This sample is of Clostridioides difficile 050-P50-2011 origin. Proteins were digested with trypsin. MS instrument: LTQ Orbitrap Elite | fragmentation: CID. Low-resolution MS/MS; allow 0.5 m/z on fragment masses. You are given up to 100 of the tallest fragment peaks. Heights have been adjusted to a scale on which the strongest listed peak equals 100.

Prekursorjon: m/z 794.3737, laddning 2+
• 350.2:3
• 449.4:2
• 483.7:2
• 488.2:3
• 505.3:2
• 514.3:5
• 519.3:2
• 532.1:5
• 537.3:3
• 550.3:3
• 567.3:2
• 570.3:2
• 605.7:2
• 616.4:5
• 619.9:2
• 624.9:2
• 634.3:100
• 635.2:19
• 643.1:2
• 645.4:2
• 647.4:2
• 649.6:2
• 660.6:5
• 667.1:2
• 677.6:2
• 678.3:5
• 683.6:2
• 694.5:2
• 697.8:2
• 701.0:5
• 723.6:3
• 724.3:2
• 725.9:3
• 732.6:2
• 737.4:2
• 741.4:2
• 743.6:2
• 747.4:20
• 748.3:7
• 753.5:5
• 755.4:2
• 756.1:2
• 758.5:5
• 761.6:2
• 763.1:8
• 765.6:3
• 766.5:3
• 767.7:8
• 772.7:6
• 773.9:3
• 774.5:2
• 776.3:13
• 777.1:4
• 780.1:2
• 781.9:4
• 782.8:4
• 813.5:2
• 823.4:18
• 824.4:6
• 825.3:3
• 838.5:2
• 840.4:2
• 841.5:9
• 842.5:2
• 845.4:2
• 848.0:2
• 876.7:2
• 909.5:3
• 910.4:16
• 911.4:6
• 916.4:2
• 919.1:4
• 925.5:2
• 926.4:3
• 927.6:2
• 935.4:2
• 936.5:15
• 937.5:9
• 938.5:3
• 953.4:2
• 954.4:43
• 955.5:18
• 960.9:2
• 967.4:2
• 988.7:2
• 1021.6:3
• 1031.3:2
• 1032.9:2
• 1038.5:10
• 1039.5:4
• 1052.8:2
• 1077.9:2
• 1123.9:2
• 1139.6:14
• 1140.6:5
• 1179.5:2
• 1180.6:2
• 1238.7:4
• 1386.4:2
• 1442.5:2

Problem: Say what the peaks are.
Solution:
537.3 → y5
634.3 → y6 +P
747.4 → y7 +I
910.4 → y8 +Y
1038.5 → y9 +Q
1139.6 → y10 +T
1238.7 → y11 +V
350.2 → b3 +EGY
550.3 → b5 +VT
678.3 → b6 +Q
841.5 → b7 +Y
954.4 → b8 +I
1179.5 → b11 +PGA
823.4 → b7-H2O
936.5 → b8-H2O
635.2 → y6 M+1
748.3 → y7 M+1
842.5 → b7 M+1
911.4 → y8 M+1
937.5 → b8-H2O M+1
955.5 → b8 M+1
1039.5 → y9 M+1
1140.6 → y10 M+1
1180.6 → b11 M+1

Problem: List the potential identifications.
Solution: EGYVTQYIPGAM[Oxidation]DK
ID confidence: 0.99

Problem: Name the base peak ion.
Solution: m/z 634.3 is y6: the last 6 residues (PGAMDK), charge 1+.

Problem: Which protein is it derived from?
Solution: Cytochrome C assembly protein (resA, A0AAX3H3J2), residues 399 to 412.